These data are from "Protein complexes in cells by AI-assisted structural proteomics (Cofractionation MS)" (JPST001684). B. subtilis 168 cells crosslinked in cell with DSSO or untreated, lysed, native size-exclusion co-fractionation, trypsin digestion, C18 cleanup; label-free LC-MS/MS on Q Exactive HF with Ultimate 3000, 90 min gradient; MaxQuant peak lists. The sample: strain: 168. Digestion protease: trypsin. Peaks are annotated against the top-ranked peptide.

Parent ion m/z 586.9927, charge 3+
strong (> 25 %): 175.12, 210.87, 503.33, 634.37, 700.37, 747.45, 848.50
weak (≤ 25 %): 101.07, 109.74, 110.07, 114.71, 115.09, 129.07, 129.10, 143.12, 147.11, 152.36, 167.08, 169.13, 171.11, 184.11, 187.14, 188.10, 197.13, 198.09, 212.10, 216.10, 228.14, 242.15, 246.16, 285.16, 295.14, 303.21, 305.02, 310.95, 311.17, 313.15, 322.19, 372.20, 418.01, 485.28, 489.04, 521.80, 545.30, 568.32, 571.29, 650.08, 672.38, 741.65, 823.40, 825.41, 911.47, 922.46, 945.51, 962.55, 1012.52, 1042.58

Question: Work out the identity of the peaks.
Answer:
175.12 → y1 +R
303.21 → y2 +K
503.33 → y4 +SI
634.37 → y5 +M
747.45 → y6 +I
848.50 → y7 +T
962.55 → y8 +N
372.20 → b3 +RQS
485.28 → b4 +I
700.37 → b6 +TN
911.47 → b8 +PN
1012.52 → b9 +T
945.51 → y8-NH3
568.32 → b5-H2O
285.16 → b5-NH3^2+
672.38 → a6
184.11 → internal NP-CO
188.10 → internal QS-CO
198.09 → internal QS-H2O
212.10 → internal NP
216.10 → internal QS
295.14 → internal TNP-H2O
313.15 → internal TNP
101.07 → immonium Q

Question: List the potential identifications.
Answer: RQSITNPNTIMSIKR
Posterior probability: 0.99

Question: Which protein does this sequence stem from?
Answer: Chaperone protein DnaK (dnaK, P17820), residues 55 to 69.

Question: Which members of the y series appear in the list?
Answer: y1, y2, y4, y5, y6, y7 and y8.

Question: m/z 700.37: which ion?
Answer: That peak, m/z 700.37, is b6: the first 6 residues (RQSITN), charge 1+.

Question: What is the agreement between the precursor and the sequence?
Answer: The mass error is -0.4 ppm, as the calculated m/z is 586.9930.